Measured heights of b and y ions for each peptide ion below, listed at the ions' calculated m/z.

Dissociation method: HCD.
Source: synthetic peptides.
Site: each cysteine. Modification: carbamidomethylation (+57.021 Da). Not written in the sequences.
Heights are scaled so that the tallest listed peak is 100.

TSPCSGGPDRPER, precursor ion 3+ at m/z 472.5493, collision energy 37
175.119 20 y1
189.087 14 b2
279.161 17 y4++
385.201 2 y6++
401.214 17 y3
413.712 4 y7++
442.223 12 y8++
485.739 56 y9++
556.743 3 b11++
565.754 100 y10++
614.280 64 y11++
657.796 3 y12++
970.470 2 y9
1130.501 1 y10

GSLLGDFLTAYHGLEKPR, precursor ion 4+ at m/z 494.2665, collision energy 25
145.061 7 b2
258.145 13 b3
272.172 1 y2
350.211 1 y6++
371.229 5 b4
391.212 8 y10+++
400.267 3 y3
418.741 5 y7++
428.907 2 y11+++
477.930 7 y12+++
500.272 15 y8++
516.272 2 y13+++
535.279 24 y14+++
535.791 24 y9++
543.277 2 b6
572.974 25 y15+++
586.315 100 y10++
610.668 4 y16+++
642.857 35 y11++
690.346 3 b7
699.415 6 y6
716.391 17 y12++
773.904 12 y13++
802.415 39 y14++
803.430 16 b8
836.474 1 y7
858.957 3 y15++

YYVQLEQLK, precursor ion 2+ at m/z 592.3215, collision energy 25
147.113 9 y1
260.197 8 y2
327.134 80 b2
379.724 2 y6++
388.255 9 y3
426.202 14 b3
429.258 13 y7++
510.790 5 y8++
517.298 17 y4
554.261 5 b4
630.382 31 y5
667.345 4 b5
758.441 47 y6
796.388 2 b6
857.509 100 y7
924.446 2 b7
1020.572 13 y8
1037.530 2 b8

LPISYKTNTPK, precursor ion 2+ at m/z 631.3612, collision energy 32
147.113 6 y1
211.144 42 b2
244.166 27 y2
324.228 4 b3
345.213 3 y3
411.260 6 b4
426.235 1 y7++
459.256 3 y4
459.258 3 b8++
469.751 11 y8++
526.293 12 y9++
558.308 1 b10++
560.304 13 y5
574.324 2 b5
574.819 100 y10++
688.399 15 y6
702.419 2 b6
803.466 1 b7
851.462 16 y7
917.509 1 b8
938.494 65 y8
1018.557 4 b9
1051.578 28 y9
1148.631 9 y10

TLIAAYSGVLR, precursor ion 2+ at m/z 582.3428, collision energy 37
175.119 13 y1
215.139 69 b2
288.203 2 y2
328.223 11 b3
347.698 1 y6++
387.271 1 y3
399.260 3 b4
444.293 8 y4
531.325 19 y5
694.388 34 y6
765.425 55 y7
836.462 100 y8
949.547 56 y9
1062.631 1 y10

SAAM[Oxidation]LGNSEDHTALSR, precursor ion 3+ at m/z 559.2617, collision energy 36
159.076 100 b2
175.119 65 y1
230.114 78 b3
262.151 28 y2
375.235 21 y3
377.149 21 b4
400.206 13 y7++
446.272 50 y4
464.728 9 y8++
508.244 30 y9++
547.320 78 y5
565.265 21 y10++
593.776 90 y11++
650.318 57 y12++
684.379 51 y6
799.406 49 y7
1015.480 22 y9
1129.523 10 y10
1186.545 30 y11

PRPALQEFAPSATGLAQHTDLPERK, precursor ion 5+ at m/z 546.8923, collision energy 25
147.113 2 y1
152.111 1 y2++
211.629 1 b4++
254.161 6 b2
265.158 3 y4++
268.171 4 b5++
303.214 2 y2
321.700 10 y5++
332.200 25 b6++
396.722 28 b7++
398.879 2 y10+++
422.251 7 b4
429.738 2 y7++
436.574 3 y11+++
455.581 6 y12+++
470.256 29 b8++
489.263 15 y13+++
498.267 7 y8++
505.775 38 b9++
512.943 3 y14+++
529.309 12 y4
535.335 16 b5
541.953 3 y15+++
562.296 10 y9++
574.304 100 y16+++
597.815 35 y10++
597.817 35 b11++
597.983 14 y17+++
633.336 8 b12++
642.393 6 y5
654.357 12 y11++
663.394 7 b6
682.868 44 y12++
683.859 15 b13++
712.370 9 b14++
733.392 32 y13++
757.420 4 y6
768.910 15 y14++
768.912 15 b15++
770.401 3 y21+++
792.436 12 b7
812.426 12 y15++
858.468 4 y7
860.952 11 y16++
939.505 4 b8
1010.542 9 b9

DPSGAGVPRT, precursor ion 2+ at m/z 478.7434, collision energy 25
120.066 1 y1
213.087 29 b2
276.167 1 y2
300.119 29 b3
300.677 3 y6++
329.188 1 y7++
357.140 14 b4
372.704 7 y8++
373.219 70 y3
419.214 4 b9++
421.230 47 y9++
428.178 40 b5
472.288 13 y4
485.199 11 b6
529.309 100 y5
584.267 24 b7
600.346 38 y6
657.368 83 y7
681.320 1 b8
744.400 71 y8
837.421 1 b9

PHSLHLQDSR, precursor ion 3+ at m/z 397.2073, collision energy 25
175.119 3 y1
235.119 43 b2
253.122 2 y4++
262.151 88 y2
286.651 31 b5++
309.664 13 y5++
322.151 2 b3
343.193 9 b6++
377.178 22 y3
378.193 36 y6++
407.222 6 b7++
434.735 6 y7++
435.235 9 b4
464.735 24 b8++
478.251 70 y8++
505.237 52 y4
508.251 1 b9++
546.781 100 y9++
572.294 24 b5
618.321 41 y5
685.378 3 b6
755.379 13 y6
868.464 8 y7
955.496 7 y8

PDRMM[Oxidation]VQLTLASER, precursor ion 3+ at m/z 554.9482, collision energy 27
175.119 9 y1
213.087 2 b2
288.161 4 y5++
304.162 2 y2
324.136 17 b5++
338.685 5 y6++
369.188 1 b3
373.670 24 b6++
391.194 24 y3
395.227 2 y7++
437.699 94 b7++
459.256 1 y8++
462.231 86 y4
494.241 33 b8++
544.765 24 b9++
575.315 76 y5
601.307 6 b10++
636.826 2 b11++
647.264 13 b5
676.362 100 y6
680.342 1 b12++
725.879 2 y12++
746.332 31 b6
783.392 6 y13++
789.446 50 y7
874.391 19 b7
917.505 24 y8
987.475 9 b8
1016.573 1 y9
1088.523 4 b9

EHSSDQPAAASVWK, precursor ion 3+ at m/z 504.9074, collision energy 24
147.113 3 y1
260.150 1 y4++
267.109 7 b2
278.604 2 b5++
295.668 1 y5++
331.187 3 y6++
333.192 12 y2
342.633 16 b6++
354.141 3 b3
391.159 34 b7++
415.232 100 y8++
426.678 18 b8++
432.261 5 y3
441.173 1 b4
462.196 7 b9++
479.261 2 y9++
497.715 1 b10++
519.293 19 y4
541.231 1 b11++
556.200 19 b5
590.330 36 y5
661.367 95 y6
684.258 98 b6
732.404 31 y7
829.457 43 y8
852.348 4 b8
923.385 1 b9
994.422 1 b10
1180.523 1 b12

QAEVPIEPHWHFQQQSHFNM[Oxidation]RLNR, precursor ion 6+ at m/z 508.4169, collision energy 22
175.119 2 y1
200.103 5 b2
329.146 6 b3
428.214 17 b4
483.751 3 y7++
525.267 100 b5
552.280 8 y8++
574.615 4 y13+++
594.296 11 b10++
595.796 5 y9++
638.351 10 b6
659.825 5 y10++
682.327 7 y15+++
760.364 8 y17+++

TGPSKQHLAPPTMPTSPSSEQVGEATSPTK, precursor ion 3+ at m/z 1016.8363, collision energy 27
345.213 7 y3
432.245 5 y4
460.751 4 b9++
509.277 4 b10++
533.293 4 y5
557.804 4 b11++
599.315 9 b6
604.330 6 y6
608.328 7 b12++
673.848 31 b13++
709.344 13 y14++
722.374 4 b14++
736.374 3 b7
752.860 8 y15++
772.898 8 b15++
790.394 16 y8
816.414 21 b16++
849.458 7 b8
851.910 48 y17++
889.463 8 y9
917.430 3 y18++
920.495 81 b9
1016.481 66 y20++
1016.494 66 b20++
1017.521 100 y10
1065.007 91 y21++
1100.526 8 y22++
1130.057 3 b22++
1146.564 3 y11
1215.648 4 b12
1223.089 3 b24++
1233.596 4 y12
1346.688 22 b13
1352.648 3 b27++
1417.681 43 y14
1504.713 7 y15
1605.760 3 y16
1631.821 4 b16
1702.813 18 y17

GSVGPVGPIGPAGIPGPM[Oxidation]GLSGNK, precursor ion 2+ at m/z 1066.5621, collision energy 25
261.156 1 y2
301.151 1 b4
318.177 2 y3
405.209 10 y4
497.272 9 b6
554.293 9 b7
575.315 3 y6
684.851 1 y15++
764.430 21 b9
789.919 8 y17++
818.430 26 y18++
819.403 3 y8
821.452 12 b10
876.424 3 y9
916.490 25 y20++
945.001 38 y21++
973.477 100 y10
989.541 7 b12
994.535 12 y22++
1046.563 4 b13
1086.561 3 y11
1143.583 10 y12
1159.647 61 b14
1311.673 19 y14
1313.721 1 b16
1368.694 34 y15
1557.809 1 b18
1578.831 18 y17
1635.852 18 y18
1727.915 3 b20
1814.947 2 b21